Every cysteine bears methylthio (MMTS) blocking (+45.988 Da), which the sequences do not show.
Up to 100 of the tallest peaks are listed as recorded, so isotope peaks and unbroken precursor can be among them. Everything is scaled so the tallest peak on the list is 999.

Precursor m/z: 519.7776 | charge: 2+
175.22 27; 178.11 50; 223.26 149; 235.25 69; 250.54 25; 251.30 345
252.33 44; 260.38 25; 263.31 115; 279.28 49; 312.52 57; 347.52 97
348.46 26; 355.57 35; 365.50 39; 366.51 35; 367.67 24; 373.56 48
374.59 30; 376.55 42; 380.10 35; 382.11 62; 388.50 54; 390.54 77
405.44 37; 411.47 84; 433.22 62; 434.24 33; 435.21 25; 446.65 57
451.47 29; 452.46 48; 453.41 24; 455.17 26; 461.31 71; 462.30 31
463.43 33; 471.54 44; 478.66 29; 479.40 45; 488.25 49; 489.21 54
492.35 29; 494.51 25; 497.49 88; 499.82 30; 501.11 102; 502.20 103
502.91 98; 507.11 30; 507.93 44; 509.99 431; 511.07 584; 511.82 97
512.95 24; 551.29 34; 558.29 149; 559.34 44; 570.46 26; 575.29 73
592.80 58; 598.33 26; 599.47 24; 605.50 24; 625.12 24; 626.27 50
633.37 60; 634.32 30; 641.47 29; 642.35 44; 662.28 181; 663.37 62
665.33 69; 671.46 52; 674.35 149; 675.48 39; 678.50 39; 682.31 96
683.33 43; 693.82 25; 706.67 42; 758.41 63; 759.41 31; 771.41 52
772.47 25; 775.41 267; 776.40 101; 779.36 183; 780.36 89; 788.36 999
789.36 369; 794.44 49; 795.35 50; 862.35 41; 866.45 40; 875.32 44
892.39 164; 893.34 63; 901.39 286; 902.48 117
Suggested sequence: HLNWNNIK
Chance of being right: 99%
Alternative assignments: nothing close
Molecular formula: C47H71N15O12
Calculated mass: 1037.5407 Da
Intensity explained: 43%
Bonds covered: 7 of 7
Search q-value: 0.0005
Organism: Bemisia tabaci
Measured neutral mass: 1037.541 Da
Residues whose order the peaks leave open: none
What each peak is: 488.25 y4; 674.35 y5 +W; 788.36 y6 +N; 901.39 y7 +L; 251.30 b2 +HL; 551.29 b4 +NW; 665.33 b5 +N; 779.36 b6 +N; 892.39 b7 +I; 223.26 a2; 511.07 precursor-18^2; 675.48 y5+i; 780.36 b6+i; 789.36 y6+i; 893.34 b7+i; 902.48 y7+i

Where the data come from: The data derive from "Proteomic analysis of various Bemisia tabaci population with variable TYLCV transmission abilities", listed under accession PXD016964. Origin (species): Bemisia tabaci. The sample: material: whole adult insects; medium: cotton seedlings. The digesting enzyme was trypsin. Instrument for these spectra: LTQ Orbitrap Velos. Fragment tolerance: 0.5 m/z.